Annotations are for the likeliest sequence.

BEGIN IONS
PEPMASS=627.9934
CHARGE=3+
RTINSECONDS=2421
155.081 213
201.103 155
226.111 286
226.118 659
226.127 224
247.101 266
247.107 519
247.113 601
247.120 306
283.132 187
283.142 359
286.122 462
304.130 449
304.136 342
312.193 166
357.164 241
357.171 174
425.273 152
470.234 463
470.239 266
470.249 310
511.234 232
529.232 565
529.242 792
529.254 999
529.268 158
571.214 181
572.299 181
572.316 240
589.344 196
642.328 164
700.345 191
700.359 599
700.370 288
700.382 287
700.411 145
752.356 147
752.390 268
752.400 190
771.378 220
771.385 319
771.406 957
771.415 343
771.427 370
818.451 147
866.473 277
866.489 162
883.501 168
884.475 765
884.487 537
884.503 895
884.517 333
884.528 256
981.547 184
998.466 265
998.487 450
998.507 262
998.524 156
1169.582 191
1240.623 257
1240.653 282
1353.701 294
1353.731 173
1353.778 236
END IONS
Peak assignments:
| m/z | ion |
|---|---|
| 247.113 | y2+ |
| 283.142 | int. PQG |
| 286.122 | y3-H2O+ |
| 304.130 | y3+ |
| 312.193 | b3+ |
| 357.164 | int. PMGA |
| 425.273 | b4+ |
| 470.239 | int. PMGAL |
| 529.242 | y5+ |
| 572.316 | b5+ |
| 642.328 | y6+ |
| 700.370 | b6+ |
| 771.406 | b7+ |
| 866.473 | b8-H2O+ |
| 884.487 | b8+ |
| 981.547 | b9+ |
| 998.487 | y10+ |
| 1169.582 | b11+ |
| 1240.653 | b12+ |
| 1353.731 | b13+ |
Candidate: TPLLM[Oxidation]QALPMGALPQGPM
Confidence in the match: 0.99
Modified residues: oxidation on M5
Chemical formula: C83H140N20O23S3
Calculated monoisotopic mass: 1880.9562 Da
Mass error: +1.1 ppm
Explained intensity: 34%
Bond coverage: 12 of 17
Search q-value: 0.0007
Source protein: HLA class II histocompatibility antigen gamma chain (CD74, P04233)
Position in protein: 111-128
Order not shown by the fragments: T1-L3, M10-G11, P14-Q15, P17-M18

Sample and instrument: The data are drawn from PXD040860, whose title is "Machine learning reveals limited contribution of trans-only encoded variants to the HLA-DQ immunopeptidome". Organism of origin: Homo sapiens. The sample: run type: fraction series; strain: IHW09013; material: HLA-homozygous B lymphoblastoid cells; medium: RPMI with 15% fetal bovine serum and sodium pyruvate; extract: HLA-DQ-bound peptides (SPVL3 antibody affinity eluate); fraction: RP-HPLC fraction 27. No enzymatic digestion preceded the measurement of these peptides. The instrument used was TripleTOF 5600.